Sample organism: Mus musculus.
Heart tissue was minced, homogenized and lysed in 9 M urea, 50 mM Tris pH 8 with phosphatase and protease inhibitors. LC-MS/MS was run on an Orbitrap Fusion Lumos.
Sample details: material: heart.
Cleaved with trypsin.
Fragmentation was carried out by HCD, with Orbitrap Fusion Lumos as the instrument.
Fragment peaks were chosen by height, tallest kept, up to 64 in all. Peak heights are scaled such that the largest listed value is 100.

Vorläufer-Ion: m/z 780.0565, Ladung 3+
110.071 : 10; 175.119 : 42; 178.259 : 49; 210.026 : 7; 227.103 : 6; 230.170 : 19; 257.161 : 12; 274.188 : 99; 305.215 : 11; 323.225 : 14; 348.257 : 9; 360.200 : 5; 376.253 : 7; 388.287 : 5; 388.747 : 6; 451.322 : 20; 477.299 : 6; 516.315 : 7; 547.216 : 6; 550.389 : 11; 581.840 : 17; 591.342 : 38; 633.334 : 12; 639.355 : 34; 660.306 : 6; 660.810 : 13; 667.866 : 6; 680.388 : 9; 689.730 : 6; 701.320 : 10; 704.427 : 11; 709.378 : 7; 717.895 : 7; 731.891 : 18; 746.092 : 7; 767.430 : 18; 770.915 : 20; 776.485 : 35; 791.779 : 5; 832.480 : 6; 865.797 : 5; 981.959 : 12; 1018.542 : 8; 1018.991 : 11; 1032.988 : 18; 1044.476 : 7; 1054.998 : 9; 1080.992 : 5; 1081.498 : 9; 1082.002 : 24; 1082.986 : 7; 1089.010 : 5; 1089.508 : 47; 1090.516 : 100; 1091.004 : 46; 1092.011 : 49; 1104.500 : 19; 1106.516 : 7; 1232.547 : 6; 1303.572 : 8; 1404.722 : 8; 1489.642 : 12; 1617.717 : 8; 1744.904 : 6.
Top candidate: (tmtpro)-ATNLQGEAQC(cam)EC(cam)RLEVR (confidence 99%)
Elemental formula: C88[13C]7H161N29[15N]2O33S2
Theoretical neutral mass: 2337.1490 Da
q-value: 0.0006
Protein match: Myosin-binding protein C, cardiac-type (Mybpc3, O70468)
Organism: Mus musculus
Neutral mass: 2337.148 Da
Labelled peaks:
- y1, 175.119
- y2-NH3, 257.161
- y2, 274.188
- cleaved tag, 305.215
- a1, 348.257
- b1, 376.253
- b2, 477.299
- y4, 516.315
- b3, 591.342
- y10++, 660.810
- b4, 704.427
- b5, 832.480
- y16++, 981.959
- b7, 1018.542
- b15++, 1032.988
- y8-NH3, 1104.500
- y9-NH3, 1232.547
- y12-NH3, 1489.642
- y13-NH3, 1617.717